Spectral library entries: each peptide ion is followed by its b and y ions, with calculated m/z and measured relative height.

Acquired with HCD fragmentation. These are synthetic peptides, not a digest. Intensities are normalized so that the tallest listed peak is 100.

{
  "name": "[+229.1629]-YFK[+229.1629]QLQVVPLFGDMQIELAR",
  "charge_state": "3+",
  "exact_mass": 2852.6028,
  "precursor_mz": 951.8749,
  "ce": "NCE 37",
  "mz": [175.119,246.156,359.240,393.234,449.284,488.283,513.313,540.302,569.855,601.367,633.884,683.418,695.363,729.425,732.953,838.021,860.466,897.560,975.493,1025.618,1032.514,1138.703,1179.583,1266.761,1292.667,1365.829,1389.719,1464.898,1488.788,1587.856],
  "intensity": [6.00,1.00,5.00,4.00,3.00,2.00,14.00,2.00,18.99,2.00,100.00,52.00,1.00,2.00,28.00,2.00,14.00,2.00,2.00,2.00,8.00,2.00,9.00,4.00,3.00,2.00,25.00,1.00,3.00,1.00],
  "annotation": ["y1","y2","y3","b1","b3^2","y4","b4^2","b2","b5^2","y5","b6^2","b7^2","y12^2","y6","b8^2","b10^2","y7","b3","y8","b4","y9","b5","y10","b6","y11","b7","y12","b8","y13","y14"]
}

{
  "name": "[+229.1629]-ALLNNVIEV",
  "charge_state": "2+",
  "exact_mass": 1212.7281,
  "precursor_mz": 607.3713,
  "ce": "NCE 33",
  "mz": [118.086,247.129,301.207,360.213,414.291,527.375,641.418,755.461,854.530,967.614,1096.656],
  "intensity": [3.00,8.00,4.00,6.00,14.00,15.00,25.00,100.00,64.99,22.00,3.00],
  "annotation": ["y1","y2","b1","y3","b2","b3","b4","b5","b6","b7","b8"]
}

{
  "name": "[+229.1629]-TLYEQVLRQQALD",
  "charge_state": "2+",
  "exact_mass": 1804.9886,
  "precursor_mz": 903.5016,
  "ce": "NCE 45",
  "mz": [247.129,331.218,444.302,607.365,616.864,680.893,730.384,736.408,744.922,843.468,864.466,942.537,963.535,1070.595,1076.619,1199.638,1362.701],
  "intensity": [5.00,100.00,66.02,56.01,6.00,3.00,7.00,62.99,6.00,7.00,79.00,5.00,25.00,7.00,7.00,4.00,7.00],
  "annotation": ["y2","b1","b2","b3","b8^2","b9^2","y6","b4","b10^2","y7","b5","y8","b6","y9","b7","y10","y11"]
}

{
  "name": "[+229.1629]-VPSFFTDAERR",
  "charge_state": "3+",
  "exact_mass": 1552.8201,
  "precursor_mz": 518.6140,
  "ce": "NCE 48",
  "mz": [166.114,175.119,230.635,266.154,323.667,329.239,331.220,426.291,447.725,460.263,513.323,521.259,531.300,564.775,613.302,646.327,660.392,747.374],
  "intensity": [28.00,77.00,2.00,36.01,3.00,100.00,7.00,5.00,2.00,1.00,37.99,2.00,5.00,2.00,5.00,1.00,9.00,2.00],
  "annotation": ["y2^2","y1","y3^2","y4^2","y5^2","b1","y2","b2","y7^2","y3","b3","y8^2","y4","y9^2","y10^2","y5","b4","y6"]
}

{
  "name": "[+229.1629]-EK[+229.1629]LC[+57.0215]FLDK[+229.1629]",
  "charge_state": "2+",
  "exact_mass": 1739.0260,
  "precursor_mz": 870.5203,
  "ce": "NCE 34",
  "mz": [359.213,376.276,491.303,495.296,568.831,604.387,625.373,682.886,691.418,716.471,751.455,829.555,911.486,989.585,1024.570,1136.654,1249.738,1364.765,1381.828],
  "intensity": [8.00,100.00,12.00,2.00,2.00,7.00,2.00,17.00,18.99,14.00,6.00,11.00,9.00,5.00,7.00,5.00,5.00,26.00,2.00],
  "annotation": ["b1","y1","y2","b4^2","b5^2","y3","b6^2","b7^2","y7^2","b2","y4","b3","y5","b4","y6","b5","b6","b7","y7"]
}

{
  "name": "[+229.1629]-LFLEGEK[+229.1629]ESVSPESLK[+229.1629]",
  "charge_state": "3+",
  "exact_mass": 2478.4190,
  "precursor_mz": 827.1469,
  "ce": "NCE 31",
  "mz": [343.254,376.276,401.747,445.263,489.360,490.323,576.392,603.407,638.389,702.911,705.434,732.449,746.427,781.464,789.471,795.961,802.487,839.477,845.985,874.496,889.519,918.513,939.017,952.524,988.588,995.559,996.041,1052.583,1069.093,1075.620,1204.662,1404.814,1590.914,1677.946],
  "intensity": [48.00,36.01,10.00,6.00,13.00,25.00,33.01,18.01,20.00,45.00,8.00,33.01,56.01,35.01,4.00,85.99,87.01,100.00,5.00,52.00,75.00,21.00,29.00,31.01,15.00,32.01,39.99,16.00,66.02,26.00,12.00,4.00,3.00,6.00],
  "annotation": ["b1","y1","y5^2","y6^2","y2","b2","y3","b3","b7^2","b8^2","y4","b4","b9^2","y10^2","b5","b10^2","y5","b11^2","y11^2","y12^2","y6","b6","y13^2","b13^2","y7","y14^2","b14^2","b15^2","y15^2","y8","y9","b8","b10","b11"]
}

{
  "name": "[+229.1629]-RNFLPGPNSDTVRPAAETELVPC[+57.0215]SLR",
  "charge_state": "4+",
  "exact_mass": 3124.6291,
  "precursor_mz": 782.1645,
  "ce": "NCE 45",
  "mz": [175.119,193.639,250.661,288.203,316.663,324.195,375.235,380.737,386.271,429.263,457.774,500.314,506.301,535.266,563.322,606.838,632.318,641.685,647.383,664.351,684.699,714.875,731.387,760.467,764.409,842.460,844.471,849.454,857.519,899.978,914.541,957.491,973.514,1001.007,1026.545,1058.029,1074.561,1106.555,1135.066,1141.590,1183.592,1203.604,1274.641,1327.696,1345.678,1442.731],
  "intensity": [74.02,16.00,50.00,11.00,8.00,40.99,15.00,24.00,14.00,14.00,25.00,16.00,3.00,17.00,11.00,2.00,100.00,3.00,36.01,36.01,7.00,10.00,22.00,34.01,5.00,2.00,23.00,4.00,5.00,18.01,13.00,6.00,10.00,8.00,8.00,9.00,18.99,7.00,9.00,11.00,12.00,7.00,12.00,11.00,5.00,34.01],
  "annotation": ["y1","b1^2","b2^2","y2","y5^2","b3^2","y3","b4^2","b1","b5^2","b6^2","b2","b7^2","y4","b8^2","b9^2","y5","b16^3","b3","b10^2","b17^3","b11^2","y6","b4","b12^2","b13^2","y7","y15^2","b5","y16^2","b6","y17^2","y8","y18^2","b17^2","y19^2","y9","y20^2","y21^2","b19^2","y22^2","y10","y11","b10","y12","y13"]
}

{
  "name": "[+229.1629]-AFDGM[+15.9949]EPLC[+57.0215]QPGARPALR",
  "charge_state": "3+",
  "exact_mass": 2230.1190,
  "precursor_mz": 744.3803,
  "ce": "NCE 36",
  "mz": [175.119,301.207,419.256,448.276,456.293,563.303,620.324,668.369,732.891,767.360,806.408,834.919,837.505,896.402,1029.011,1106.539,1125.595,1335.731],
  "intensity": [88.23,47.07,23.54,17.65,47.07,94.14,29.42,100.00,11.77,17.65,5.88,11.77,23.54,41.19,5.88,5.88,5.88,5.88],
  "annotation": ["y1","b1","y8^2","b2","y4","b3","b4","y12^2","y13^2","b5","y14^2","y15^2","y8","b6","b17^2","b8","y10","y12"]
}

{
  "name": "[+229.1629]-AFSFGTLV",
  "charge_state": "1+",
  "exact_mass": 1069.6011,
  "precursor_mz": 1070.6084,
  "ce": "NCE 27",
  "mz": [301.207,448.276,535.308,682.376,739.398,770.408,840.445,953.529],
  "intensity": [29.00,46.00,48.00,52.00,37.99,4.00,93.02,100.00],
  "annotation": ["b1","b2","b3","b4","b5","y7","b6","b7"]
}

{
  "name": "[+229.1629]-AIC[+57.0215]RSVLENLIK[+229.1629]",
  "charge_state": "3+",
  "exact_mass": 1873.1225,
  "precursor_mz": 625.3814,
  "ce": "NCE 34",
  "mz": [245.184,301.207,365.715,376.276,409.231,414.291,458.765,489.360,515.307,574.322,579.829,602.444,636.850,693.392,716.487,730.926,749.934,787.469,845.529,958.613],
  "intensity": [2.56,17.94,26.93,100.00,16.66,11.54,12.82,91.02,19.23,3.85,83.35,29.49,66.65,60.25,51.27,6.41,34.62,17.94,20.51,8.97],
  "annotation": ["y2^2","b1","b4^2","y1","b5^2","b2","b6^2","y2","b7^2","b3","b8^2","y3","b9^2","b10^2","y4","y10^2","b11^2","y11^2","y5","y6"]
}